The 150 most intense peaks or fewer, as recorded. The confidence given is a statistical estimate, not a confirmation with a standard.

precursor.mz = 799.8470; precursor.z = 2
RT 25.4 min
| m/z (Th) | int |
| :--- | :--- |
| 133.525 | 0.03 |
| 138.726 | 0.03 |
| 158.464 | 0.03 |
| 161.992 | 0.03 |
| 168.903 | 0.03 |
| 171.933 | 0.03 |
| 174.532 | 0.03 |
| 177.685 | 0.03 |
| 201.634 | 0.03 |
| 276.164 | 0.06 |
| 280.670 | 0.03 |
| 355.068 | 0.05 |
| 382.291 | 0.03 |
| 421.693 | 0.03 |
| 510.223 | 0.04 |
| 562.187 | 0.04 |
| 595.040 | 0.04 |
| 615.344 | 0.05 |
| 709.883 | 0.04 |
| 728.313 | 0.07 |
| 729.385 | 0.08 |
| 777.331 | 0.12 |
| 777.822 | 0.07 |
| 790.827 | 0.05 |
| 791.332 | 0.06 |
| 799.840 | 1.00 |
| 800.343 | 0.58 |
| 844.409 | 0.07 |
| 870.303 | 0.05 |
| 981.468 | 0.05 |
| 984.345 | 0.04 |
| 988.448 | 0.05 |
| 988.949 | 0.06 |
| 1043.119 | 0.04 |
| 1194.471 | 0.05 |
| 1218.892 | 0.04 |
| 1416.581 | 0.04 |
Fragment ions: 799.840: prec^2; 800.343: prec^2 M+1; 729.385: y6; 844.409: y7; 791.332: prec-17^2; 276.164: y2; 615.344: y5; 870.303: b7; 1194.471: b10; 981.468: y8; 790.827: prec-18^2; 984.345: b8
Hits:
1. [Carbamidomethyl]-SPDC[Carbamidomethyl]THDNPLETR, probability 60%
2. SPD[Carbamidomethyl]C[Carbamidomethyl]THDNPLETR, probability 5%
Neutral mass: 1597.679 Da

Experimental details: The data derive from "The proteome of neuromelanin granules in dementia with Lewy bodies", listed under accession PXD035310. Source species: Homo sapiens. The digest was prepared with trypsin. The measurements used Orbitrap Fusion Lumos as the mass spectrometer and HCD for fragmentation.